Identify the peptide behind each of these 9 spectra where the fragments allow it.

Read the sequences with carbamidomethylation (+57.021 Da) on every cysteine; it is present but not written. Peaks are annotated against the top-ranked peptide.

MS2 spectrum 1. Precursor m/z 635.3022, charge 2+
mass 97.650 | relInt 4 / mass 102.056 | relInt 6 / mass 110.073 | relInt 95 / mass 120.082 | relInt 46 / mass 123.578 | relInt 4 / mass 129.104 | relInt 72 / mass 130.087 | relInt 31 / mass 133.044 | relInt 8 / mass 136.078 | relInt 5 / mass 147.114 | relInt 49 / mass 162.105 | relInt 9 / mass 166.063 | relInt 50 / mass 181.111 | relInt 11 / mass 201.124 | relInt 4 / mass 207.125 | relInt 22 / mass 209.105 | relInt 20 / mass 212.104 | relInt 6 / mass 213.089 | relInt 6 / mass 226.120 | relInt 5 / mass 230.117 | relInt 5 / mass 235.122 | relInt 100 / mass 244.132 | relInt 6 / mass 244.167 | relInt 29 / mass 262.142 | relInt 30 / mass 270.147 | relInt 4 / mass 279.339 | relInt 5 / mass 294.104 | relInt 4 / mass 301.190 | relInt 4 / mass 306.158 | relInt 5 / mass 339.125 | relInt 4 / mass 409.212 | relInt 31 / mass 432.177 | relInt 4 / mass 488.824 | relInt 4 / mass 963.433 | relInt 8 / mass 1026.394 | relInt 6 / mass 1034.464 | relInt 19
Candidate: no reliable match

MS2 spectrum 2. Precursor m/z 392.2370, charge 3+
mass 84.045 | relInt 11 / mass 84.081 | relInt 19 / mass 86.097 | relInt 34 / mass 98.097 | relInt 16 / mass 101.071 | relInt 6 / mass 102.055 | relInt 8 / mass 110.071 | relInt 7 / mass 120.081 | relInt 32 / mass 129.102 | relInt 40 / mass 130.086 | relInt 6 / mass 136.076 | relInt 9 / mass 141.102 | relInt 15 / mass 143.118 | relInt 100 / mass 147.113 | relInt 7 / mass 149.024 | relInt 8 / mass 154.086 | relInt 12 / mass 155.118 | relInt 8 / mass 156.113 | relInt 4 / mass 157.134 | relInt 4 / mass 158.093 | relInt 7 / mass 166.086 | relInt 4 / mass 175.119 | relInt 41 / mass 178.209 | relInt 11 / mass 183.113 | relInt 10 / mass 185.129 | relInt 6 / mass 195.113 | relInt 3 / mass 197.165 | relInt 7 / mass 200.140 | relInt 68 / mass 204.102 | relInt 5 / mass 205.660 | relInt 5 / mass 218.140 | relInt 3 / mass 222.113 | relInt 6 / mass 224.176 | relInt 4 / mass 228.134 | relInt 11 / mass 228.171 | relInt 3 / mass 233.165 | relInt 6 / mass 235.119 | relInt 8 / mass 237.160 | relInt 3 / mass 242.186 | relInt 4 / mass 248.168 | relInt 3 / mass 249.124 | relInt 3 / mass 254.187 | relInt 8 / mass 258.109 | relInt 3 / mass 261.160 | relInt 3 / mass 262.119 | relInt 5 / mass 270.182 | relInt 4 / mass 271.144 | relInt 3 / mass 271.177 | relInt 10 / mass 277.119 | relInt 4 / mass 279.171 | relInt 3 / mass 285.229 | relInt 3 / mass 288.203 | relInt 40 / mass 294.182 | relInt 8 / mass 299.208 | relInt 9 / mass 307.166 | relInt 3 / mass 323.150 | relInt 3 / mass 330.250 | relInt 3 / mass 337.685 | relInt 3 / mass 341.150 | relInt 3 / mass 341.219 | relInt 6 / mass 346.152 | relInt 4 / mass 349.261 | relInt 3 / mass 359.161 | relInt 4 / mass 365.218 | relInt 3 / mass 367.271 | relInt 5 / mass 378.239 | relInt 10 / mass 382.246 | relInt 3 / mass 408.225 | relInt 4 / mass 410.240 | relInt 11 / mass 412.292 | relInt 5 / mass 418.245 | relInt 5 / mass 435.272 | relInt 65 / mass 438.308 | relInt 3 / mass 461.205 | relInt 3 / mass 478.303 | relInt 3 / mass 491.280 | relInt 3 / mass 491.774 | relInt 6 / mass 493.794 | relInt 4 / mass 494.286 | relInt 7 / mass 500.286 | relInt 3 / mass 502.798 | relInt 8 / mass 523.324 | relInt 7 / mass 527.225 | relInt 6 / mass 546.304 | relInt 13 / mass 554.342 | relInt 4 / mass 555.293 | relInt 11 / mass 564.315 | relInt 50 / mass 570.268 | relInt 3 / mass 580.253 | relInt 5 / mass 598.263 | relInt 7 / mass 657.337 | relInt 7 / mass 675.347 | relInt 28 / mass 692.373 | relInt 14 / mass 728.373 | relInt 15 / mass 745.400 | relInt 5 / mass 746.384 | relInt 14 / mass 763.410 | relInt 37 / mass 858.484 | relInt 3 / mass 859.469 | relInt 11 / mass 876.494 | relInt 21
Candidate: not identified

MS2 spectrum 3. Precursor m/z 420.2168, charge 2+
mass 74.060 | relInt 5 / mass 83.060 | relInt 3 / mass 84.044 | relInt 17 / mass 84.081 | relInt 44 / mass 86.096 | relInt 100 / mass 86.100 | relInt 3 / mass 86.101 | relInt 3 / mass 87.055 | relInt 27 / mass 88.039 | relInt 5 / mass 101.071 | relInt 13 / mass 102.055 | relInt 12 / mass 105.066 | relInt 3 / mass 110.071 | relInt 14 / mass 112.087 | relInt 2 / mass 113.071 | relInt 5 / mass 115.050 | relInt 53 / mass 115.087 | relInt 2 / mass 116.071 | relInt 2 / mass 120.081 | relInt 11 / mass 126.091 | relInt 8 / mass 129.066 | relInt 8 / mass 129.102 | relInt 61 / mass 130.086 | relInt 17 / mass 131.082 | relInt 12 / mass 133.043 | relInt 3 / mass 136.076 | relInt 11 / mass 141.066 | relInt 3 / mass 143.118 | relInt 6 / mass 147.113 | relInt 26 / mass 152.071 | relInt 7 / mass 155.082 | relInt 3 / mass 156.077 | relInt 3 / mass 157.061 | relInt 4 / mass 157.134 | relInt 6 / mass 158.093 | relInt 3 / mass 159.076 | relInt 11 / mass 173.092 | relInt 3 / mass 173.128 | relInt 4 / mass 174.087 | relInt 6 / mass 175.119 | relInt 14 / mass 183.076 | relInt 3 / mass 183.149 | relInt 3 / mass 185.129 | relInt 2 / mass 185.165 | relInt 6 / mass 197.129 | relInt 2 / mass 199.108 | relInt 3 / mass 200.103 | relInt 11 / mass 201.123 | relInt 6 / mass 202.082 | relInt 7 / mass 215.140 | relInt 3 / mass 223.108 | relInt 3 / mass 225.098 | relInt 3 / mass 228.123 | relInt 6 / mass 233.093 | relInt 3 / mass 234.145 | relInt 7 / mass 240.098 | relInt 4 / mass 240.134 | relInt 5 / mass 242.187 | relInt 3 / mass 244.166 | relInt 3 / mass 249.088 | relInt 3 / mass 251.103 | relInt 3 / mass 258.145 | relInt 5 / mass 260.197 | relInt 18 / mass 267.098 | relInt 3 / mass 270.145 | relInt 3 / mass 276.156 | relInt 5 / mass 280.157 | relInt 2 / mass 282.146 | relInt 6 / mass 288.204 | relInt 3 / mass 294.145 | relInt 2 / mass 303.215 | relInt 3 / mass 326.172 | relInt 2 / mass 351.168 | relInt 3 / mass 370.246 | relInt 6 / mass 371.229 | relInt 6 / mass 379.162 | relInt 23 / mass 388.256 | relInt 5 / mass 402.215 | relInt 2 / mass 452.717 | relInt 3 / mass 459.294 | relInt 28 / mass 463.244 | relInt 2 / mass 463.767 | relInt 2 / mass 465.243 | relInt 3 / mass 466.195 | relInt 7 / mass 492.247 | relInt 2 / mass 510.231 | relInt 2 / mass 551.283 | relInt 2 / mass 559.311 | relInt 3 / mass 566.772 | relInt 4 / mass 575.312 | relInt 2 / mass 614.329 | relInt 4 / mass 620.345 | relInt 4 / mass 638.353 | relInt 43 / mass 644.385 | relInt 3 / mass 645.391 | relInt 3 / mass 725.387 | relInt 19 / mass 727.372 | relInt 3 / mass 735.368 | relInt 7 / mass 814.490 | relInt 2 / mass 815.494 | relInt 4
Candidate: unassigned

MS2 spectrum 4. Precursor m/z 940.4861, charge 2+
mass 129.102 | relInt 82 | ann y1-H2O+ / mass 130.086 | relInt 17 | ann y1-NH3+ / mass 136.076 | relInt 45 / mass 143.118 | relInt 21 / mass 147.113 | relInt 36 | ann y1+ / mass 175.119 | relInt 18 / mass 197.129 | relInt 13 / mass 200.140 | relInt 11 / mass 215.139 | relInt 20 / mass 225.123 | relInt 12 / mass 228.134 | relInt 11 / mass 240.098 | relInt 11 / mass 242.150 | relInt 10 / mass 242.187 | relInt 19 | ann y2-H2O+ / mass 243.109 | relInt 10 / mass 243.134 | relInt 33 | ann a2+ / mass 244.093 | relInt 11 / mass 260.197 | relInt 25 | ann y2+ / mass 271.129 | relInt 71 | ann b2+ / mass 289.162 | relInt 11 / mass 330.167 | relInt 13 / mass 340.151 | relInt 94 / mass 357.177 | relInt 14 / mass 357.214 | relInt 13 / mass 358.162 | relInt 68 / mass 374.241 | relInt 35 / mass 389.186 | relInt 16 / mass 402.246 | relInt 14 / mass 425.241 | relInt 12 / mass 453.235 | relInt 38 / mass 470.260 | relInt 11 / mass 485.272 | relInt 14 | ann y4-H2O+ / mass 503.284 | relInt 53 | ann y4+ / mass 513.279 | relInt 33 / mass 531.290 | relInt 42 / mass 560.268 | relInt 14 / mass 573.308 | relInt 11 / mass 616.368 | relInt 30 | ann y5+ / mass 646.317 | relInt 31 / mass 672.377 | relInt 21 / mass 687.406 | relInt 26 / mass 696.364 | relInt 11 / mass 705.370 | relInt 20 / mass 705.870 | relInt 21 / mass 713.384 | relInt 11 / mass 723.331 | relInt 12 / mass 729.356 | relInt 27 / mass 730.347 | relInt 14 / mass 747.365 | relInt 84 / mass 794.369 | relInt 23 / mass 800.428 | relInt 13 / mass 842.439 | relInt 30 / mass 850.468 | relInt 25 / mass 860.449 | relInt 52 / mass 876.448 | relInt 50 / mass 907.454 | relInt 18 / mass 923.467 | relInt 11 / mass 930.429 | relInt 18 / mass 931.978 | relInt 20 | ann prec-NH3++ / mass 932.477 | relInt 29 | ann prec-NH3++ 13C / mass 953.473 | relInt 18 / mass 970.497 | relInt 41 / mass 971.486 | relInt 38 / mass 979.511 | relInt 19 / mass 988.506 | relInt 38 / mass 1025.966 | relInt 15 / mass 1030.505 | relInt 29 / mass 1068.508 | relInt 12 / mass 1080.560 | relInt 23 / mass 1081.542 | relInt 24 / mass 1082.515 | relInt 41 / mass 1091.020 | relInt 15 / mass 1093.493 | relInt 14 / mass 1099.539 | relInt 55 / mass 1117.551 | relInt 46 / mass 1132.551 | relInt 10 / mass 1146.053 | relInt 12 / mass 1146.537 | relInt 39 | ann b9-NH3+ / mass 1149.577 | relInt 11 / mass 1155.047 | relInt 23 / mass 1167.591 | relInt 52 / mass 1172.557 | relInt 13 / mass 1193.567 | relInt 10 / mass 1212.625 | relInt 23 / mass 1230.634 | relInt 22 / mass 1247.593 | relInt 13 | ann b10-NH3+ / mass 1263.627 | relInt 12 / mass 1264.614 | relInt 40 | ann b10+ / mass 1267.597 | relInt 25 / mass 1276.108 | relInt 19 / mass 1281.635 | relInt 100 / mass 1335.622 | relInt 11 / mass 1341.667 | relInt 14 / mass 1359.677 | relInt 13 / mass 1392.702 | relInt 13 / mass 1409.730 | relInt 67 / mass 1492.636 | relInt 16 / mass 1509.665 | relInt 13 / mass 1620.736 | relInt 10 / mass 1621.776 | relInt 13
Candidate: [+42.0106]-N[+0.9840]LKVT[+79.9663]KQ[+0.9840]LNTIDQIK
Estimated confidence: toss-up
Other possibilities: [+42.0106]-N[+0.9840]LKVTKQLN[+0.9840]T[+79.9663]IDQIK (long shot); [+42.0106]-N[+0.9840]LKVTKQ[+0.9840]LNT[+79.9663]IDQIK (long shot)
Same sequence; the site is what is uncertain.

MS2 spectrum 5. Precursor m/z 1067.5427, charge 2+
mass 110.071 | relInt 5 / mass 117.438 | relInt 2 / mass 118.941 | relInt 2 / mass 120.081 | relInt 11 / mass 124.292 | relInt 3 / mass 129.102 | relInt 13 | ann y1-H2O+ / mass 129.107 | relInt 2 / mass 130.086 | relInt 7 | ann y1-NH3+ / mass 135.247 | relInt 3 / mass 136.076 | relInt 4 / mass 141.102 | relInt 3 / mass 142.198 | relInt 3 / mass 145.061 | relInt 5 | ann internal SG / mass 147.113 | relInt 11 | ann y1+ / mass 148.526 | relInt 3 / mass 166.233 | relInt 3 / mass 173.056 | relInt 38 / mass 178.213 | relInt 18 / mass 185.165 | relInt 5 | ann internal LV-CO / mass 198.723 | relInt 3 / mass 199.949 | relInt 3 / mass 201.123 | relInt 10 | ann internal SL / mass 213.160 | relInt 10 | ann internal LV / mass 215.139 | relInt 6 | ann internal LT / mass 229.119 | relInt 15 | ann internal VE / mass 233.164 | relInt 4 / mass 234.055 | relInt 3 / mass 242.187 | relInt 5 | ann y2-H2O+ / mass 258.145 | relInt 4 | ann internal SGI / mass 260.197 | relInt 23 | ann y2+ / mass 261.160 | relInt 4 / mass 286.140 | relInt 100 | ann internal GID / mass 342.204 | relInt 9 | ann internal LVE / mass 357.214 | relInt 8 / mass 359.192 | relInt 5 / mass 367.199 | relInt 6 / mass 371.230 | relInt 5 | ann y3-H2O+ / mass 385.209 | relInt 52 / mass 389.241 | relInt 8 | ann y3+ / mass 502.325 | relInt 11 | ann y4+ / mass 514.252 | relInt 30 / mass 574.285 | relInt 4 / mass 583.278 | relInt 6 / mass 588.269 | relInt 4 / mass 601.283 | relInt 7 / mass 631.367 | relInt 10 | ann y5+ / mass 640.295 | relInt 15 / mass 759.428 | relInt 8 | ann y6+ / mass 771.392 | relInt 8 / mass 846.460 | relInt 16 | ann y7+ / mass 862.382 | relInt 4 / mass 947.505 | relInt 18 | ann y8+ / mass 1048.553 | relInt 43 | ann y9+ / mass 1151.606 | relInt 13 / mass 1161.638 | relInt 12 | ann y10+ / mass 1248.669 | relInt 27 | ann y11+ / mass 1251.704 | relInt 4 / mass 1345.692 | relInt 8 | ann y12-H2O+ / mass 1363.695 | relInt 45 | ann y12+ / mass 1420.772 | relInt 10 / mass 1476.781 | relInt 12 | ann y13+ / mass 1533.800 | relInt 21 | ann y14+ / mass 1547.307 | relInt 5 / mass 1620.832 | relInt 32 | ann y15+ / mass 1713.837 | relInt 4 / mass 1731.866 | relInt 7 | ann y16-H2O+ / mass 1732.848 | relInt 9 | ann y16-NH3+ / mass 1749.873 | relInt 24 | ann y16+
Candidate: [+42.0106]-ELVESGIDSLTTSQELELK isolated at M+1
Estimated confidence: near certain
Backbone bonds with an ion: 16 of 18

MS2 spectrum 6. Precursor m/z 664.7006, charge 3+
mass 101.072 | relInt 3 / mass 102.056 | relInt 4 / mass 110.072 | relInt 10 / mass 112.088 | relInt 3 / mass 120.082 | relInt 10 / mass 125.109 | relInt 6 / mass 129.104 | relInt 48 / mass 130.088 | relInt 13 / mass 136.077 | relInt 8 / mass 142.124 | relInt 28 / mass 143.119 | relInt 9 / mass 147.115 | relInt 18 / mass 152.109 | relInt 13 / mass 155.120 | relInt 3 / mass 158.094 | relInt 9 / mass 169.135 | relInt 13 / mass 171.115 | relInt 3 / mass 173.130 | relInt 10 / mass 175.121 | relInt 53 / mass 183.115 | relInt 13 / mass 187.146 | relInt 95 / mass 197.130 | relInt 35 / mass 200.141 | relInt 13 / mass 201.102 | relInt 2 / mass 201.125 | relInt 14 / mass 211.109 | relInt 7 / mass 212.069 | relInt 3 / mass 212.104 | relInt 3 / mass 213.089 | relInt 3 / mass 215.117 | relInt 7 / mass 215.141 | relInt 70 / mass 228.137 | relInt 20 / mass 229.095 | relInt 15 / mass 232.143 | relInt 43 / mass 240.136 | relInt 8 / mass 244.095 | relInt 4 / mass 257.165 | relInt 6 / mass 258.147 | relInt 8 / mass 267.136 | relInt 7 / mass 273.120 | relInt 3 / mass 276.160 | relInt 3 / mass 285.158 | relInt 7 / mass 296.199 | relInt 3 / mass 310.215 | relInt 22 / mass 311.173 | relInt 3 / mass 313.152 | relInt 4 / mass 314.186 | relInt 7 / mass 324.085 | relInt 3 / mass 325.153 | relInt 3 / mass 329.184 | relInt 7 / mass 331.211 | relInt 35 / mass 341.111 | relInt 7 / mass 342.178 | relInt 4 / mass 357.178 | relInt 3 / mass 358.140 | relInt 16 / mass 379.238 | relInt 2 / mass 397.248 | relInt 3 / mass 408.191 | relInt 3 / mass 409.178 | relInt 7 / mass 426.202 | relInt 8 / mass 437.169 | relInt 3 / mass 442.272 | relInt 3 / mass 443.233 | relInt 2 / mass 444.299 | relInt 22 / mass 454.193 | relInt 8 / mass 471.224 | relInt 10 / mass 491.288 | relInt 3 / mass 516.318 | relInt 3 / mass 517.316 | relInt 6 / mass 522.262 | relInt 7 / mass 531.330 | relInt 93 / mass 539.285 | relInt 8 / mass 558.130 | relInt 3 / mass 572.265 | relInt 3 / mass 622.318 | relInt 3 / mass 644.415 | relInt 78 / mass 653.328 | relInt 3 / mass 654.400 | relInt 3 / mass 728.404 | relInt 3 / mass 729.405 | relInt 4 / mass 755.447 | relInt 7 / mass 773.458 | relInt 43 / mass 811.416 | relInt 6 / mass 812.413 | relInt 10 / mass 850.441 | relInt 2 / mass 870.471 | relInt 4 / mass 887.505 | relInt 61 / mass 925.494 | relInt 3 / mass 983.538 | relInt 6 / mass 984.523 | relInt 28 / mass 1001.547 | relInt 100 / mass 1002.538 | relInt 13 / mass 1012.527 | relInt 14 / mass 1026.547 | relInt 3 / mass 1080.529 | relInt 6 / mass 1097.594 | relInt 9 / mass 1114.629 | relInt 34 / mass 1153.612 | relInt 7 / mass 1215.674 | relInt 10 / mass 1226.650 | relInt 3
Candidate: none found

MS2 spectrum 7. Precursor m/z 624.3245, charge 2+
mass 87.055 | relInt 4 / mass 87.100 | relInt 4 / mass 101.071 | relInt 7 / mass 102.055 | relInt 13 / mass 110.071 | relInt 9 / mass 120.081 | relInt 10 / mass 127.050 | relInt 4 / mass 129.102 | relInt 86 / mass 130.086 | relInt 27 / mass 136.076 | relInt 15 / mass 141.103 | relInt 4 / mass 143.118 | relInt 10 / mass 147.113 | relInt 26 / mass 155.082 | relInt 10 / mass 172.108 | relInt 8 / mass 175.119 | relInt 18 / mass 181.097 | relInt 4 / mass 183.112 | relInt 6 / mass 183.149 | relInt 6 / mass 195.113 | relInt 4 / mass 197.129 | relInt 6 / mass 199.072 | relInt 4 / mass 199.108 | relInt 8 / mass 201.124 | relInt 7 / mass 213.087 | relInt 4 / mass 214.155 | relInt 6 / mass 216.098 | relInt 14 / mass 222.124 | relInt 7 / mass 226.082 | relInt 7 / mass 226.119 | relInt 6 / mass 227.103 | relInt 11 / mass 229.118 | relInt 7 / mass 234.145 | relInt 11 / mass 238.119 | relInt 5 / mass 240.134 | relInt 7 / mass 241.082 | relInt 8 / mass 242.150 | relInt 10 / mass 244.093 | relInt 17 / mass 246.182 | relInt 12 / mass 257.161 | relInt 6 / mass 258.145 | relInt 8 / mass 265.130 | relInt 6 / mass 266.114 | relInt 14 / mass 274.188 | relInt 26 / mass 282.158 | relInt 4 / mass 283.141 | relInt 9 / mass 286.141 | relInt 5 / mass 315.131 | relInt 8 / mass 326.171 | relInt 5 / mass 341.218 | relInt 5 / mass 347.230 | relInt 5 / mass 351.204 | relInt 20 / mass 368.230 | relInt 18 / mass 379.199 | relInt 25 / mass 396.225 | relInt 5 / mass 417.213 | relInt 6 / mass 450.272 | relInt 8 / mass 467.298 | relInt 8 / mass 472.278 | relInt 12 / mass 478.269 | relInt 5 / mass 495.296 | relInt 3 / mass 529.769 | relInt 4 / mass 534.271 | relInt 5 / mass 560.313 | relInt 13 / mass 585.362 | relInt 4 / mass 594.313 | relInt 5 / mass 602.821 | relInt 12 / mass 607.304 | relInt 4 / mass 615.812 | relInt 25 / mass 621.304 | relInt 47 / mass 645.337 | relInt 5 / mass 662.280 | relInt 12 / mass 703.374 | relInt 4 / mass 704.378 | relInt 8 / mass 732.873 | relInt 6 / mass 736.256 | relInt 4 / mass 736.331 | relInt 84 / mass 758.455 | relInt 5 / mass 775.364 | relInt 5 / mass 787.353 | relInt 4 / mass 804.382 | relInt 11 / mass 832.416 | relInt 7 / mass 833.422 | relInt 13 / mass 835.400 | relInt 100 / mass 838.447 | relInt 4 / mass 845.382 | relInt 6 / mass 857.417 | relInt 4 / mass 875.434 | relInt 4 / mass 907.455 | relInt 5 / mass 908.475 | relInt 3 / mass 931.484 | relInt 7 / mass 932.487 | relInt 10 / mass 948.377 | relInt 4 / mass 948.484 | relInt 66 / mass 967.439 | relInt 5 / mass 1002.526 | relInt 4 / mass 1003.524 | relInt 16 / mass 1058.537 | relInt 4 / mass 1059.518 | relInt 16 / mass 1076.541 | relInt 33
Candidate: none found

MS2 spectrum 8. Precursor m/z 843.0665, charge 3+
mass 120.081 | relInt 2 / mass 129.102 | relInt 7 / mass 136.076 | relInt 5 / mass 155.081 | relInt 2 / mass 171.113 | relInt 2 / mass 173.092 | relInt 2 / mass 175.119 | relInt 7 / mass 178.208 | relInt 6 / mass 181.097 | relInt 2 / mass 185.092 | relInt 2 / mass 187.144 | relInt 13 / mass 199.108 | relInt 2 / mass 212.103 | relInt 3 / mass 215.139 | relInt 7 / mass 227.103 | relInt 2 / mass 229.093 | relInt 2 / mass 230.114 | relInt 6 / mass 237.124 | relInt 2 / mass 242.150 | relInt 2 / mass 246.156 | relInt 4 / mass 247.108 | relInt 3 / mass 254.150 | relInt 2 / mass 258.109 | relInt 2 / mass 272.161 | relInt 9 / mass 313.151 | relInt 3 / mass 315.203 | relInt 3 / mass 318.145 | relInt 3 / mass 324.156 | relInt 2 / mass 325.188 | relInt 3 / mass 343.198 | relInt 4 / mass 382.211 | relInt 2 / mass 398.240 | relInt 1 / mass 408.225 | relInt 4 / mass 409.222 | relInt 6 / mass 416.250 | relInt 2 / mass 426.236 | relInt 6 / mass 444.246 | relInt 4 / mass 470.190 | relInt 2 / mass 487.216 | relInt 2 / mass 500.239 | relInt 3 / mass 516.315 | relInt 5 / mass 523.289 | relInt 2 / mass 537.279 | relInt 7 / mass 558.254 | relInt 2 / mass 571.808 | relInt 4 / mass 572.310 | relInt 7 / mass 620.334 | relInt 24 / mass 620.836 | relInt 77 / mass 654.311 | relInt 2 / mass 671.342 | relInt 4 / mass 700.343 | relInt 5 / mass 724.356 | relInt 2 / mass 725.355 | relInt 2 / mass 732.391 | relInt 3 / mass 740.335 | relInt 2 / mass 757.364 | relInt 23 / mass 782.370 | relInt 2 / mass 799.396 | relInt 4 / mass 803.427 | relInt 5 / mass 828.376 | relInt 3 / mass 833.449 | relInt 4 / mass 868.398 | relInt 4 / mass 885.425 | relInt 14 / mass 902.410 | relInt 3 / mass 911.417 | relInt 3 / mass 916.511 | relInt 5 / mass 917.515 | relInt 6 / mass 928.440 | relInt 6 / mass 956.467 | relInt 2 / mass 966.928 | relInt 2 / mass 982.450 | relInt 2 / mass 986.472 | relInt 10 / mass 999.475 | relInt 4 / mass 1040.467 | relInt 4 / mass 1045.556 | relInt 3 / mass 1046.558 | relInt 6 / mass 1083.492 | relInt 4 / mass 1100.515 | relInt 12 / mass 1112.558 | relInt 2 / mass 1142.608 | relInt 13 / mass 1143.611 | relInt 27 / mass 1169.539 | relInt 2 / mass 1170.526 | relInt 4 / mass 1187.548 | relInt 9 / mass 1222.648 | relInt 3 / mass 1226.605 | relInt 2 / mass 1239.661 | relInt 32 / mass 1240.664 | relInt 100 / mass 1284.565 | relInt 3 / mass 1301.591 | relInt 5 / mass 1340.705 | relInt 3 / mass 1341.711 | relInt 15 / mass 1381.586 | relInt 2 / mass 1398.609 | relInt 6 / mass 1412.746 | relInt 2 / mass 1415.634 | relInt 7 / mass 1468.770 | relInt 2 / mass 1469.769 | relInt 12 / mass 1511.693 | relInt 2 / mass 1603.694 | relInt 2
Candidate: none found

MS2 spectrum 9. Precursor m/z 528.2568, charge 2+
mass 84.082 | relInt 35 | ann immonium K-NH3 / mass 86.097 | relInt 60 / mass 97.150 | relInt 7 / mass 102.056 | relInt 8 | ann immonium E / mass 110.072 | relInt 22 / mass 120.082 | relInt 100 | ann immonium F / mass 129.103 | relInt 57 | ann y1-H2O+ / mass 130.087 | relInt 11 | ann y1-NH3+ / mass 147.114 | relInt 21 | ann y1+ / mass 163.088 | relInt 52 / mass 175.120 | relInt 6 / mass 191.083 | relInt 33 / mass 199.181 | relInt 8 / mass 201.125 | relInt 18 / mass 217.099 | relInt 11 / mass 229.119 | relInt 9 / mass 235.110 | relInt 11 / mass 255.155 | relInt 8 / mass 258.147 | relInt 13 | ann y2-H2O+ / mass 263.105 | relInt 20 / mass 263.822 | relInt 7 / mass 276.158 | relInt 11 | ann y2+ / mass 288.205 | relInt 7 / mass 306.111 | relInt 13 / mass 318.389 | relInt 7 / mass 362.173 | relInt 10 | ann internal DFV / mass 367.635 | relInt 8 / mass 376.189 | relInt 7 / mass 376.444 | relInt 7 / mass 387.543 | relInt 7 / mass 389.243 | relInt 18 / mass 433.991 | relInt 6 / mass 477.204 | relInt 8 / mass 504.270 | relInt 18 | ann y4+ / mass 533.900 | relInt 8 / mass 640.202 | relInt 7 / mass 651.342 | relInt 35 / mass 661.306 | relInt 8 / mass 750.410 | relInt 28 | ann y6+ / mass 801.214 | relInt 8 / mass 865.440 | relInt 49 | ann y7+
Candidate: [+42.0106]-FDFVVEEK isolated at M+1
Estimated confidence: very likely
Backbone bonds with an ion: 5 of 7

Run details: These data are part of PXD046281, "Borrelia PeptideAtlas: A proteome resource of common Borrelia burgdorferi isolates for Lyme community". Sample organism: Borreliella burgdorferi.